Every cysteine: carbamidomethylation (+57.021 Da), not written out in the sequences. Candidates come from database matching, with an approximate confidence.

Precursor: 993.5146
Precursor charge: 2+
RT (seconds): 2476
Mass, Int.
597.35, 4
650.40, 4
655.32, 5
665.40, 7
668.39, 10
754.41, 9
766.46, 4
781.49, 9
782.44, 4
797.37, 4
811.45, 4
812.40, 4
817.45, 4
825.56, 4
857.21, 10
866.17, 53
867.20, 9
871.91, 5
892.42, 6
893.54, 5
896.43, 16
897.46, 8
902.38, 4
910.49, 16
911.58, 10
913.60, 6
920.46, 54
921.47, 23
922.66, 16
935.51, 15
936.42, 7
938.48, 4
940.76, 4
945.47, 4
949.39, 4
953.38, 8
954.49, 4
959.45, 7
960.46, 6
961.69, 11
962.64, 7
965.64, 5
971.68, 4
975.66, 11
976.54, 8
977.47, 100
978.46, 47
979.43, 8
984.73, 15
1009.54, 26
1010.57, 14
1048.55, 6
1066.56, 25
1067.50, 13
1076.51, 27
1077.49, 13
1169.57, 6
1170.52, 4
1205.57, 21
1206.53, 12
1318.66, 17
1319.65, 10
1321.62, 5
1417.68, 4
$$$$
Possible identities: {"RPTDVVLEVGPGTGNM[Oxidation]TVK": 0.90}
PTMs: oxidation on M16; Chemical formula: C84H144N24O29S; Error: -5.3 ppm; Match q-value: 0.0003; Neutral mass: 1985.015 Da; Termini: one end was not made by the enzyme
Peaks accounted for: 650.40 (b6-H2O+); 665.40 (y6+); 668.39 (b6+); 766.46 (y7+); 781.49 (b7+); 782.44 (b7+ isotope); 892.42 (b8-H2O+); 902.38 (y9-H2O+); 910.49 (b8+); 911.58 (b8+ isotope); 920.46 (y9+); 921.47 (y9+ isotope); 959.45 (y10-H2O+); 977.47 (y10+); 978.46 (y10+ isotope); 984.73 (precursor-H2O++); 1009.54 (b9+); 1010.57 (b9+ isotope); 1048.55 (b10-H2O+); 1066.56 (b10+); 1067.50 (b10+ isotope); 1076.51 (y11+); 1077.49 (y11+ isotope); 1205.57 (y12+); 1206.53 (y12+ isotope); 1318.66 (y13+); 1319.65 (y13+ isotope); 1321.62 (b13+); 1417.68 (y14+)

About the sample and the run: The mass spectrometer used was Orbitrap Fusion ETD, with CID as the fragmentation method. Fragment masses are of low resolution, good to about 0.5 m/z. The peptides are synthetic standards.